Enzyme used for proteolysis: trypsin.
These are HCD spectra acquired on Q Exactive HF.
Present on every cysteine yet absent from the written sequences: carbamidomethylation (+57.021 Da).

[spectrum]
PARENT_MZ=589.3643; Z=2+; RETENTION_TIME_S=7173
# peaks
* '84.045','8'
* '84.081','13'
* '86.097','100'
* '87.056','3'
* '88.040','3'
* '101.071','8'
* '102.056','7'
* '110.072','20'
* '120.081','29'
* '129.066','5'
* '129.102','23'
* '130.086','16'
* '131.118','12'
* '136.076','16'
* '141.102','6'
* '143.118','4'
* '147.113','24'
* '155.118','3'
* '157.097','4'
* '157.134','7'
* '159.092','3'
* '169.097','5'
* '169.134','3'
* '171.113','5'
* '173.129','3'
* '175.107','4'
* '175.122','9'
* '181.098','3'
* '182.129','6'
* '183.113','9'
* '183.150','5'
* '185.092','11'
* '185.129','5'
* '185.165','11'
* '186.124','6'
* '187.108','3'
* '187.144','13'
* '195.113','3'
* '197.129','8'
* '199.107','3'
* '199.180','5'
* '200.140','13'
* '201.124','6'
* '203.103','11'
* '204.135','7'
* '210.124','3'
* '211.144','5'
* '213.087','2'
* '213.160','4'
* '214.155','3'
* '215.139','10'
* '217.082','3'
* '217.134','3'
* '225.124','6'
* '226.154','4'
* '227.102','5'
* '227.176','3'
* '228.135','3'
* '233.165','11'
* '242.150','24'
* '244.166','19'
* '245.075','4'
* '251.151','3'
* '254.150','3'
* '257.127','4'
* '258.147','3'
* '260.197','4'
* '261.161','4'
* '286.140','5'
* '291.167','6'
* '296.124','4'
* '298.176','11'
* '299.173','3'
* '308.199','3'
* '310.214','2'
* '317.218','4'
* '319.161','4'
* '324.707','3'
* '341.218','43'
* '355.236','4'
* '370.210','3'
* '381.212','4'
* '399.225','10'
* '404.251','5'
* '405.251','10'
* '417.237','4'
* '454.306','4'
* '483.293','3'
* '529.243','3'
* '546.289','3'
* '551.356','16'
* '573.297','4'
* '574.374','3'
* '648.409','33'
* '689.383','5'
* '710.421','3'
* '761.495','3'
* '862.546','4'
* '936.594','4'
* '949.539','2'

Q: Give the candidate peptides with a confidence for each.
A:
1) TTLTLPPPLPK (very high, 98%)

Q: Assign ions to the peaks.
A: 84.081 = imm. K-NH3, 86.097 = imm. L/I, 129.102 = y1-H2O, 130.086 = y1-NH3, 147.113 = y1, 175.107 = a2, 185.092 = b2-H2O, 203.103 = b2, 226.154 = y2-H2O, 244.166 = y2, 298.176 = b3-H2O, 308.199 = internal-LPP, 324.707 = y6++, 399.225 = b4-H2O, 405.251 = internal-LPPP, 417.237 = b4, 454.306 = y4, 551.356 = y5, 648.409 = y6, 761.495 = y7, 862.546 = y8

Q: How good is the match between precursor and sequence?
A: Error +1.9 ppm vs. calculated m/z 589.3632.

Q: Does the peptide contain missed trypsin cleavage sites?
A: No site was missed.